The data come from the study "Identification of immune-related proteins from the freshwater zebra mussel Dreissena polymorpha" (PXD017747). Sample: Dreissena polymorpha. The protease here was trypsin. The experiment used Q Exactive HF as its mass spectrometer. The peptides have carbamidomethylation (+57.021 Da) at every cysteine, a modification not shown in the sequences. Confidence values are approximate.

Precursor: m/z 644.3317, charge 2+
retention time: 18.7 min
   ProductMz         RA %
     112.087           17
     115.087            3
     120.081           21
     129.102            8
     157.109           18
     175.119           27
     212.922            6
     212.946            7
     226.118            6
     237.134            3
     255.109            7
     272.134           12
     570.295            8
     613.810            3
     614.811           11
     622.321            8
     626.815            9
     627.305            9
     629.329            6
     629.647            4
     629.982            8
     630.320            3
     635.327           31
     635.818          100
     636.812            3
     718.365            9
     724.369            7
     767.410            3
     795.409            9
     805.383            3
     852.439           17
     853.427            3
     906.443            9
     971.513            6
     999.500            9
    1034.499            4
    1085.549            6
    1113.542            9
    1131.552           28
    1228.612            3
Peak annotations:
mz,ion
175.119,y(1)
718.365,y(7)
906.443,y(9)
1034.499,y(10)
1131.552,y(11)
570.295,b(5)
724.369,b(7)
795.409,b(8)
852.439,b(9)
999.500,b(10)
1113.542,b(11)
157.109,y(1)-H2O
272.134,y(2)-NH3
237.134,b(2)-NH3
767.410,a(8)
1085.549,a(11)
635.327,prec-H2O^2+
635.818,prec-NH3^2+
226.118,internal-PQ
112.087,immonium R-NH3
120.081,immonium F
Best hit: RPQTSPGAGFNR, very strong, 99%
Monoisotopic mass: 1286.6480 Da
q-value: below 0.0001
Protein: Uncharacterized protein (DPMN_034226, A0A9D4M8K8)
Position in protein: 214-225
Neutral mass: 1286.649 Da
Residues the ladder does not order: T4-S5, P6-G7